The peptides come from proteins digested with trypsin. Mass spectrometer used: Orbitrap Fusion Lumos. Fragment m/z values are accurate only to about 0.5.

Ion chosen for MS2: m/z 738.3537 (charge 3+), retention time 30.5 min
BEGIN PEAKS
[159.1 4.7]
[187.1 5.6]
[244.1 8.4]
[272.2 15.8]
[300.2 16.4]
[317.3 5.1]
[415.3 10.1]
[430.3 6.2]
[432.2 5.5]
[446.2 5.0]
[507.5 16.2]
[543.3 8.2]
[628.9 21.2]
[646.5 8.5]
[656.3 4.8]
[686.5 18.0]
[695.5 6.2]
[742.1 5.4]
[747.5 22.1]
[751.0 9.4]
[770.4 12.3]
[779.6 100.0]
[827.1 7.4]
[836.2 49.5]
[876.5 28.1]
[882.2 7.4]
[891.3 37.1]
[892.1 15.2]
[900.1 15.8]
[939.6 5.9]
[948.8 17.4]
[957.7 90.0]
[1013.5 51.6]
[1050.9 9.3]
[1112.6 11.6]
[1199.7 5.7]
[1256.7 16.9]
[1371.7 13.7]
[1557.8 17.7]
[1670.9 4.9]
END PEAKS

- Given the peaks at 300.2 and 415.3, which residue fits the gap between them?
  The peaks are 115.1 apart, matching aspartate (D) with residue mass 115.0.

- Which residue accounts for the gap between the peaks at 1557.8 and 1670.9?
  The step is 113.1; leucine or isoleucine (L/I) has residue mass 113.1 and matches it.

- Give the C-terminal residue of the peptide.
  The residue is arginine (R).

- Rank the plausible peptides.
  1) LWDQLGEDGSVHETTVEAAR | 0.99

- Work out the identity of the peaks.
  317.3 y3, 446.2 y4, 646.5 y6, 747.5 y7, 876.5 y8, 1013.5 y9, 507.5 y9 2+, 1112.6 y10, 1199.7 y11, 1256.7 y12, 628.9 y12 2+, 1371.7 y13, 686.5 y13 2+, 751.0 y14 2+, 1557.8 y15, 779.6 y15 2+, 1670.9 y16, 836.2 y16 2+, 900.1 y17 2+, 957.7 y18 2+, 1050.9 y19 2+, 300.2 b2, 415.3 b3, 543.3 b4, 656.3 b5, 742.1 y14-H2O 2+, 770.4 y15-H2O 2+, 827.1 y16-H2O 2+, 695.5 b6-H2O, 272.2 a2, 948.8 y18-H2O 2+ or b17 2+, 159.1 immonium W